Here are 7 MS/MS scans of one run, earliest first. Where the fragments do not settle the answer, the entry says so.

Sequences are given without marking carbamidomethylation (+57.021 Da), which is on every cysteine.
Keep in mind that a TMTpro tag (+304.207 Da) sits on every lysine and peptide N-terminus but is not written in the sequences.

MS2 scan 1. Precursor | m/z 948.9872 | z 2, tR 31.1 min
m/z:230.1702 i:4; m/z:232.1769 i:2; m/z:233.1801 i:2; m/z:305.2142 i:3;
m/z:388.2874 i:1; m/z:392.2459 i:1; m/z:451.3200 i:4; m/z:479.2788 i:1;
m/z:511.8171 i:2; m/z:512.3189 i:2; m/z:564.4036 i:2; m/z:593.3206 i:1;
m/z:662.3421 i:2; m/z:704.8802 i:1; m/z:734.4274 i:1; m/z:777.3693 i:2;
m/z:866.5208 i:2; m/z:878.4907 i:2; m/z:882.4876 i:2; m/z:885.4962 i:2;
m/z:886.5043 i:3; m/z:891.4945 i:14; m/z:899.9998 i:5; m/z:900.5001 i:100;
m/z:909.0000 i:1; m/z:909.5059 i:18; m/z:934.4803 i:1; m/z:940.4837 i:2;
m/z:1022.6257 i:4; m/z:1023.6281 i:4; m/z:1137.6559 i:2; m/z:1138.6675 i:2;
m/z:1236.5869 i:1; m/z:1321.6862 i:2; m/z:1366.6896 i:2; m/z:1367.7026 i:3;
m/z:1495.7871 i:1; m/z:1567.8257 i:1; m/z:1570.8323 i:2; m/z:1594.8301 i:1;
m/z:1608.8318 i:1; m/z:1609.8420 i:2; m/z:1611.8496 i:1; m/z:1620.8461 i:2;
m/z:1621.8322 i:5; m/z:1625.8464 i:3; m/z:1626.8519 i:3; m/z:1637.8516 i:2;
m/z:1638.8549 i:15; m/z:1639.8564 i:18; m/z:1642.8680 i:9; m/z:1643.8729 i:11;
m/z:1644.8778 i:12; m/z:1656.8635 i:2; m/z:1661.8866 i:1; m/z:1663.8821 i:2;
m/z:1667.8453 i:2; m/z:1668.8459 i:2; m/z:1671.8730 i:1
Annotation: 451.3200 = y1; 564.4036 = y2; 866.5208 = y5; 1022.6257 = y6; 511.8171 = y6++; 1137.6559 = y7; 392.2459 = b1; 479.2788 = b2; 593.3206 = b3; 662.3421 = b4-H3PO4; 777.3693 = b5-H3PO4; 899.9998 = precursor-H3PO4++; 305.2142 = intact tag; 512.3189 = y6++ isotope; 1023.6281 = y6 isotope; 1138.6675 = y7 isotope
Top candidate: SSNS(+79.97)DRSTNLK
Confidence: 0.90
Calculated mass: 1895.9599 Da
Protein's organism: Homo sapiens

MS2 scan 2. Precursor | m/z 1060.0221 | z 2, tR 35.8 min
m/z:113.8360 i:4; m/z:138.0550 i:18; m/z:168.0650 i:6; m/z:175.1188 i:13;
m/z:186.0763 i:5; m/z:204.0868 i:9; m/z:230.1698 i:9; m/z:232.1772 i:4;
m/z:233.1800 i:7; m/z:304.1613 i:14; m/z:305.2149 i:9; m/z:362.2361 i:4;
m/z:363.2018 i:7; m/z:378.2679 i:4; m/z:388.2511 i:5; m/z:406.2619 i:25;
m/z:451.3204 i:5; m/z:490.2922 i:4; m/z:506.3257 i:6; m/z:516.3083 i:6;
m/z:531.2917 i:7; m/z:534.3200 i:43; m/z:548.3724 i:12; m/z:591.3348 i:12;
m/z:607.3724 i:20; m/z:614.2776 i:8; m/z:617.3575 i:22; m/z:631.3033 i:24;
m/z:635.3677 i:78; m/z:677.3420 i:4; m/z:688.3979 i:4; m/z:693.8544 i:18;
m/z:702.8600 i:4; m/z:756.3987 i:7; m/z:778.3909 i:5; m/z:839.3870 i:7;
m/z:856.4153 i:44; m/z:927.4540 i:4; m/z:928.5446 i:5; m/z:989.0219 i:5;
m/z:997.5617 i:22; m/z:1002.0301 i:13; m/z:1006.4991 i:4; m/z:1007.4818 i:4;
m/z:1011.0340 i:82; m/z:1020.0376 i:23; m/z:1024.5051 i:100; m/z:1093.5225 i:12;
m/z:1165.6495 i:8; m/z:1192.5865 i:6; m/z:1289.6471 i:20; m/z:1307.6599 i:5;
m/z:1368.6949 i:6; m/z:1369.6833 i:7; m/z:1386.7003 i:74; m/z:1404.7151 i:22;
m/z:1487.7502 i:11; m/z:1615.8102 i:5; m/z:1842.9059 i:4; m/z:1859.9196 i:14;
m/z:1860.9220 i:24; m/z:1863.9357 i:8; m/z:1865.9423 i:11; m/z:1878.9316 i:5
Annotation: 175.1188 = y1; 304.1613 = y2; 631.3033 = y5; 856.4153 = y7; 927.4540 = y8; 1024.5051 = y9; 406.2619 = b1; 534.3200 = b2; 635.3677 = b3; 928.5446 = b6; 1192.5865 = b8; 614.2776 = y5-NH3; 839.3870 = y7-NH3; 1006.4991 = y9-H2O; 1007.4818 = y9-NH3; 1093.5225 = y10-H3PO4; 1289.6471 = y12-H3PO4; 1386.7003 = y13-H3PO4; 693.8544 = y13-H3PO4++; 1487.7502 = y14-H3PO4; 1615.8102 = y15-H3PO4; 516.3083 = b2-H2O; 617.3575 = b3-H2O; 997.5617 = b7-H3PO4; 1165.6495 = b9-H3PO4; 378.2679 = a1; 506.3257 = a2; 607.3724 = a3; 1011.0340 = precursor-H3PO4++; 305.2149 = intact tag
Top candidate: TQTPPVS(+79.97)PAPQPTEER
Confidence: 0.99
Calculated mass: 2118.0319 Da
Protein's organism: Homo sapiens

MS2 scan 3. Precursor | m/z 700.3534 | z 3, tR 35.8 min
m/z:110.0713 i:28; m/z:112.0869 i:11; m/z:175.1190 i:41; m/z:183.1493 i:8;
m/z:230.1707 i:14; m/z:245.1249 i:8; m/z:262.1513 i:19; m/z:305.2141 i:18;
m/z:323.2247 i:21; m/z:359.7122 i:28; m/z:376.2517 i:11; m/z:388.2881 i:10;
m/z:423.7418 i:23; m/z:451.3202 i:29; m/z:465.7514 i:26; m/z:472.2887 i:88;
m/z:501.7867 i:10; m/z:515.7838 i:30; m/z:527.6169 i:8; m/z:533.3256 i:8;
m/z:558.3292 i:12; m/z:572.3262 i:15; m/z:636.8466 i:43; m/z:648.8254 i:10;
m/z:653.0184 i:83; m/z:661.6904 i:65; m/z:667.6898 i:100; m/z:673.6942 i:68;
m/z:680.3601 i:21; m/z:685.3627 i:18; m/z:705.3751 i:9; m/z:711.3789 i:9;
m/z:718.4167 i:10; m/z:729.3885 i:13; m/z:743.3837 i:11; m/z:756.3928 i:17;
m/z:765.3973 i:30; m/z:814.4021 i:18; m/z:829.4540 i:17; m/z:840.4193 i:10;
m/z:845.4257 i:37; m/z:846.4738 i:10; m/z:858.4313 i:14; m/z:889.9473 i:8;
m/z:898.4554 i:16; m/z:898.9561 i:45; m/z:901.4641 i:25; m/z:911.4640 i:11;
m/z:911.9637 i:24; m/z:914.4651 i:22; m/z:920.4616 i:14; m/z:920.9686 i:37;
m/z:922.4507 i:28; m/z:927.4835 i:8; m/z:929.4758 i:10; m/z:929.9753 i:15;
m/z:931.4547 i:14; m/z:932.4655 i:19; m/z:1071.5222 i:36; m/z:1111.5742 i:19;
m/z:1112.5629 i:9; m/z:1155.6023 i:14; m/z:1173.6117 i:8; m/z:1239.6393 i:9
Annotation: 175.1190 = y1; 262.1513 = y2; 472.2887 = y4; 718.4167 = b3; 359.7122 = b3++; 846.4738 = b4; 423.7418 = b4++; 515.7838 = b6++; 572.3262 = b7++; 636.8466 = b8++; 680.3601 = b9++; 245.1249 = y2-NH3; 729.3885 = y7-H3PO4; 858.4313 = y8-H3PO4; 1155.6023 = y11-H3PO4; 829.4540 = b4-NH3; 765.3973 = b11-H3PO4++; 667.6898 = precursor-H3PO4+++; 112.0869 = imm R-NH3; 305.2141 = intact tag
Top candidate: RQEQPSIESTS(+79.97)PISR
Confidence: 0.90
Lower-ranked matches: RQEQPSIEST(+79.97)SPISR (prob. 0.05)
Calculated mass: 2098.0381 Da
Protein's organism: Homo sapiens

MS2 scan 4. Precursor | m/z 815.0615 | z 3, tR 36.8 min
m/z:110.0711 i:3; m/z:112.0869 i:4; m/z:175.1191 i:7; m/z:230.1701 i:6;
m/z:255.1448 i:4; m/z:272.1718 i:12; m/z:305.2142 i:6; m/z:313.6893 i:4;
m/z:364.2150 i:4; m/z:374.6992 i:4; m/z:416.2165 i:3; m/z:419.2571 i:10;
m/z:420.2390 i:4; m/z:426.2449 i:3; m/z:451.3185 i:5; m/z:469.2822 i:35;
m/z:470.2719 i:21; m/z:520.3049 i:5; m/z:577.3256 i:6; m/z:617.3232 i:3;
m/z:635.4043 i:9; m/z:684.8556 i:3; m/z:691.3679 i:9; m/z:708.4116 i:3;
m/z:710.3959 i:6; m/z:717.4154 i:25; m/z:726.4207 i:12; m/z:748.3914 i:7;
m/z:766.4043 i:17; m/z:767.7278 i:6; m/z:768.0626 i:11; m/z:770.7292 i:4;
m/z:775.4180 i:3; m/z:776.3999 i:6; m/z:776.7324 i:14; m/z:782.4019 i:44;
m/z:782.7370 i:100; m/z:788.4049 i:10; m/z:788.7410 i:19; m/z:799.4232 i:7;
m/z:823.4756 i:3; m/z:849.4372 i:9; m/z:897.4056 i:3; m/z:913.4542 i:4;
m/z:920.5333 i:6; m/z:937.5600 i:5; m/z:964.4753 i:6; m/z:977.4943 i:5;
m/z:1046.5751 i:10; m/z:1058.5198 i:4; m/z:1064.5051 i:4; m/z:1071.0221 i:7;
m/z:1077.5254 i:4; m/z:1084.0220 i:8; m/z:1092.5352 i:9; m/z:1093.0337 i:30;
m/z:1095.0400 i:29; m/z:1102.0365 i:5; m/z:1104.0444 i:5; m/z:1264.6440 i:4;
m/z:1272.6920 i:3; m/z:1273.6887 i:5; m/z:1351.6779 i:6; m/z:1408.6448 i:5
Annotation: 175.1191 = y1; 272.1718 = y2; 470.2719 = y4; 313.6893 = y5++; 364.2150 = y6++; 937.5600 = y8; 469.2822 = y8++; 419.2571 = b1; 520.3049 = b2; 577.3256 = b3; 691.3679 = b4; 748.3914 = b5; 849.4372 = b6; 977.4943 = b7; 255.1448 = y2-NH3; 710.3959 = y6-NH3; 823.4756 = y7-NH3; 920.5333 = y8-NH3; 684.8556 = y13-H3PO4++; 913.4542 = y18-H3PO4++; 1408.6448 = b12-H3PO4; 782.4019 = precursor-H3PO4+++; 112.0869 = imm R-NH3; 305.2142 = intact tag; 782.7370 = precursor-H3PO4+++ isotope
Top candidate: NTGNGTQSSMGS(+79.97)PLTRPTPR
Confidence: 0.90
Lower-ranked matches: NTGNGTQSS(+79.97)MGSPLTRPTPR (prob. 0.05)
Calculated mass: 2442.1647 Da
Protein's organism: Homo sapiens

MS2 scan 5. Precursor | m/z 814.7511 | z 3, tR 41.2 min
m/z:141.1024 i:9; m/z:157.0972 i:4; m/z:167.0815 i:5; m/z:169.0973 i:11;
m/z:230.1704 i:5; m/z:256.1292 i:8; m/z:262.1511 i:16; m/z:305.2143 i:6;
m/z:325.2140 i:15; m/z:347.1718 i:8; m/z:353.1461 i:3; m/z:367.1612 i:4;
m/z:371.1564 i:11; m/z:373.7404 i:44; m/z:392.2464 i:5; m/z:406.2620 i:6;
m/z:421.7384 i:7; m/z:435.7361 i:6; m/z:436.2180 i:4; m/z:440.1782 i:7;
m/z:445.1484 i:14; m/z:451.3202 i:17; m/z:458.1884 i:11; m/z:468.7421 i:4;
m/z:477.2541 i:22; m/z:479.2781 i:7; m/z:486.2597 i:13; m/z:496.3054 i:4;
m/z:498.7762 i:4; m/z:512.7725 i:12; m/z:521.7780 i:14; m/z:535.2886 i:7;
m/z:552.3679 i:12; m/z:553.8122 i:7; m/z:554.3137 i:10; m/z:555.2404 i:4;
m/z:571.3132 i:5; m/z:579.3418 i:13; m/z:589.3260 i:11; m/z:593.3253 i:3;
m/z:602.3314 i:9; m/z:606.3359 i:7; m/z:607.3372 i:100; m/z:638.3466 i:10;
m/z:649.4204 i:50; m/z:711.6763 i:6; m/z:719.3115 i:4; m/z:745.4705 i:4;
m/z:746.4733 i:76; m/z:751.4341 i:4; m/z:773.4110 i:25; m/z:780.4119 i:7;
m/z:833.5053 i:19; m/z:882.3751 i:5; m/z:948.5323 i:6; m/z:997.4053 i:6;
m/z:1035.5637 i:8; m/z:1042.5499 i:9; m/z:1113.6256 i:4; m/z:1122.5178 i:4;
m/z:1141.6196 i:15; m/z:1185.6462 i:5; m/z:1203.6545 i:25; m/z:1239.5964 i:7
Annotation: 451.3202 = y1; 552.3679 = y2; 649.4204 = y3; 325.2140 = y3++; 746.4733 = y4; 373.7404 = y4++; 833.5053 = y5; 948.5323 = y6; 1035.5637 = y7; 1203.6545 = y9; 602.3314 = y9++; 392.2464 = b1; 479.2781 = b2; 607.3372 = b3; 1239.5964 = b9; 1185.6462 = y9-H2O; 593.3253 = y9-H2O++; 589.3260 = b3-H2O; 773.4110 = b5-H3PO4; 1042.5499 = b8-H3PO4; 1122.5178 = b8-H2O; 1141.6196 = b9-H3PO4; 579.3418 = a3; 141.1024 = internal PA-CO; 169.0973 = internal PA; 256.1292 = internal PAS; 371.1564 = internal PASD; 458.1884 = internal PASDS; 555.2404 = internal PASDSP; 305.2143 = intact tag
Top candidate: SSQPS(+79.97)PTAVPASDSPPTK
Confidence: 0.99
Calculated mass: 2441.2336 Da
Protein's organism: Homo sapiens

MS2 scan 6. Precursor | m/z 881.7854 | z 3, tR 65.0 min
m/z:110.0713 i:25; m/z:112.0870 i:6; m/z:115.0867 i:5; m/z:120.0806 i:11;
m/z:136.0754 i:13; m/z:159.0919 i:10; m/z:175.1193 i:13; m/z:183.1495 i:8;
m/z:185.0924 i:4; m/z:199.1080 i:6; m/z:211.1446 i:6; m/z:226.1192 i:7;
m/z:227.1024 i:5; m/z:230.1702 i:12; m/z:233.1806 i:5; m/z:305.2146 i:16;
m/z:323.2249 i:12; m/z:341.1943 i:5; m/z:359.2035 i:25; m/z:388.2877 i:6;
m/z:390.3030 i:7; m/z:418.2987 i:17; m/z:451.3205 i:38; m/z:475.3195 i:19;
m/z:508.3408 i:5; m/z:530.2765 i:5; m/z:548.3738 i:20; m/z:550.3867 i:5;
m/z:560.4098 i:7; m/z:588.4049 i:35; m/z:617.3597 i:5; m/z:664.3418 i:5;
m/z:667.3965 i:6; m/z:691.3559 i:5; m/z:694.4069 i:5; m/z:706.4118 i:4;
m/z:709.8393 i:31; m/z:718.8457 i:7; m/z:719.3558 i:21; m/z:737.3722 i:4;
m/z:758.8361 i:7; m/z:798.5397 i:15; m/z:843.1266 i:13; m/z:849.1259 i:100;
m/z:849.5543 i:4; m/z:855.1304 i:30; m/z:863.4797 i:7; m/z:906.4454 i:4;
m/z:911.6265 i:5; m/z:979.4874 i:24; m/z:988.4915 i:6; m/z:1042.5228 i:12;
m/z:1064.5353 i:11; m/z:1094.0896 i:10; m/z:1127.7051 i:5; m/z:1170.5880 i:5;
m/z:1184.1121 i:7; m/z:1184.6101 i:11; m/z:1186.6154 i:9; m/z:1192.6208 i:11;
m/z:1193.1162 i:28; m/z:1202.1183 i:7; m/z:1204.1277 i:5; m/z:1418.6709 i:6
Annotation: 175.1193 = y1; 359.2035 = y3; 758.8361 = y13++; 418.2987 = b1; 475.3195 = b2; 588.4049 = b3; 798.5397 = b5; 911.6265 = b6; 1127.7051 = b8; 341.1943 = y3-H2O; 719.3558 = y7-H3PO4; 530.2765 = y10-H3PO4++; 1418.6709 = y13-H3PO4; 709.8393 = y13-H3PO4++; 979.4874 = y18-H3PO4++; 1064.5353 = y20-H3PO4++; 1094.0896 = b18-H3PO4++; 390.3030 = a1; 560.4098 = a3; 849.1259 = precursor-H3PO4+++; 183.1495 = internal LP-CO; 185.0924 = internal PS; 211.1446 = internal LP; 226.1192 = internal QP; 110.0713 = imm H; 112.0870 = imm R-NH3; 305.2146 = intact tag
Top candidate: LGLPLLTDCAQPSRPHGS(+79.97)PSR
Confidence: 0.75
Lower-ranked matches: LGLPLLTDCAQPS(+79.97)RPHGSPSR (prob. 0.25)
Protein's organism: Homo sapiens

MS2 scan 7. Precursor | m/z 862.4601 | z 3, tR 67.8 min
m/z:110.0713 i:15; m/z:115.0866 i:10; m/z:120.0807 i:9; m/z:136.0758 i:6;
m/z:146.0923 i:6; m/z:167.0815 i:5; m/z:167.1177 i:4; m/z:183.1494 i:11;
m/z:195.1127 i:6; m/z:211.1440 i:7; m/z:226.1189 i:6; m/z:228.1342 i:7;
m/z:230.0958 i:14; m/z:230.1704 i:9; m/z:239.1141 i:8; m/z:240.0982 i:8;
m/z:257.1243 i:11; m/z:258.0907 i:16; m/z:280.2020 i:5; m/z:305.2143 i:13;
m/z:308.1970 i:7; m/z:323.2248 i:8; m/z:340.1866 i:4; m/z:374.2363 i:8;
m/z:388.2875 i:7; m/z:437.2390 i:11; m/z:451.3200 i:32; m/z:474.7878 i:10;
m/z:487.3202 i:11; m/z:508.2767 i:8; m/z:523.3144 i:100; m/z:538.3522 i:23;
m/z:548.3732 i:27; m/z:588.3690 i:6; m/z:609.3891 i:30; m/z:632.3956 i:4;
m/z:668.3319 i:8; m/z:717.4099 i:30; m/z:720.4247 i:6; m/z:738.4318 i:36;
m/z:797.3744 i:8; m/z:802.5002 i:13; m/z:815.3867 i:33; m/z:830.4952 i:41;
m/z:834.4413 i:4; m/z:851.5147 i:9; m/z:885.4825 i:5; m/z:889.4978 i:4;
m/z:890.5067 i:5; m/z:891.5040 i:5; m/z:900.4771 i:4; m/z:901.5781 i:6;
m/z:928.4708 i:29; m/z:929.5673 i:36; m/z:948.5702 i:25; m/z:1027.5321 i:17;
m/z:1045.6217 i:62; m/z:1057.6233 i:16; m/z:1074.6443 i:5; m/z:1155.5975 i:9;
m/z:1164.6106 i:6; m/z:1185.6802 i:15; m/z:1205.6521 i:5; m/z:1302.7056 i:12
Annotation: 451.3200 = y1; 538.3522 = y2; 609.3891 = y3; 738.4318 = y4; 851.5147 = y5; 948.5702 = y6; 474.7878 = y6++; 1045.6217 = y7; 523.3144 = y7++; 1205.6521 = y8; 1302.7056 = y9; 815.3867 = b4; 928.4708 = b5; 1027.5321 = b6; 1155.5975 = b7; 720.4247 = y4-H2O; 487.3202 = b2-H3PO4; 588.3690 = b3-H3PO4; 668.3319 = b3-H2O; 717.4099 = b4-H3PO4; 797.3744 = b4-H2O; 830.4952 = b5-H3PO4; 929.5673 = b6-H3PO4; 1057.6233 = b7-H3PO4; 1185.6802 = b8-H3PO4; 900.4771 = a5; 167.1177 = internal PP-CO; 183.1494 = internal PI-CO; 195.1127 = internal PP; 211.1440 = internal PI; 226.1189 = internal QP; 228.1342 = internal VQ; 230.0958 = internal PC-CO; 257.1243 = internal QQ; 258.0907 = internal PC; 308.1970 = internal PPI; 340.1866 = internal PIE; 437.2390 = internal PPIE; 508.2767 = internal PPIEA; 305.2143 = intact tag
Top candidate: S(+79.97)LTELVQQPCPPIEASK
Confidence: 0.98
Calculated mass: 2584.3469 Da
Protein's organism: Homo sapiens

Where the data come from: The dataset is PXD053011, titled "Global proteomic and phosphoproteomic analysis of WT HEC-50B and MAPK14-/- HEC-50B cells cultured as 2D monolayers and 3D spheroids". Biological source: Homo sapiens. CSK lysis, reduction/alkylation, LysC/trypsin digestion, TMTpro 16plex labelling, pooling, high pH reversed-phase fractionation, Fe-NTA phosphopeptide enrichment; nanoLC on Aurora C18, 100 min gradient, Orbitrap Exploris 480 turboTMTpro, HCD. Sample conditions: strain: HEC-50B; material: cells; time: 12 days culture; extract: phosphopeptides (Fe-NTA enrichment); mixed conditions: wild type and MAPK14 knockout, 2D monolayer and 3D spheroid; fraction: 4. For digestion, trypsin was used. The fragmentation method was HCD, and the measurements were made on Orbitrap Exploris 480.